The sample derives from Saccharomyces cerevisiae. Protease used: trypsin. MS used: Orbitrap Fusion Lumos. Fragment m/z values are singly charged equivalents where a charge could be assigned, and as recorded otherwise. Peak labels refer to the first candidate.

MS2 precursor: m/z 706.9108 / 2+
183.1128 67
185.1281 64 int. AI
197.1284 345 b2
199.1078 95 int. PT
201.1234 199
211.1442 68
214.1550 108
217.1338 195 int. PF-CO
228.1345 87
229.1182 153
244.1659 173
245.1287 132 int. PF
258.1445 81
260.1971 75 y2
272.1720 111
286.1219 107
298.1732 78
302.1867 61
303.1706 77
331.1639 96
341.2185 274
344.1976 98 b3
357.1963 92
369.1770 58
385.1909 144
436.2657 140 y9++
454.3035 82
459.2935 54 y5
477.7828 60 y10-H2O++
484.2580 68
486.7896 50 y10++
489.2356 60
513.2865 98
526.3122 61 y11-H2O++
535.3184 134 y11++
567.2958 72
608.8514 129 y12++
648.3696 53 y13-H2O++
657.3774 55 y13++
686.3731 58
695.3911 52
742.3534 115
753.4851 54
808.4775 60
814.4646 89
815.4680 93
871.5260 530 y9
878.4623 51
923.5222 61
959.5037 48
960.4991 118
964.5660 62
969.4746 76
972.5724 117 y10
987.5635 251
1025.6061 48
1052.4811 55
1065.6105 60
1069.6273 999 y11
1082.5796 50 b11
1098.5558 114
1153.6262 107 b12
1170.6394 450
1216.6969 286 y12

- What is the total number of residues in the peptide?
  Length: 14 residues.

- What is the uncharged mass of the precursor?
  Subtract 1.00728 from the m/z and multiply the result by 2: 1411.807 Da.

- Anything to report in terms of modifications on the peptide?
  The answer is no.

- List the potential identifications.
  VPFPTPTTIGAAIK
Confidence: 0.99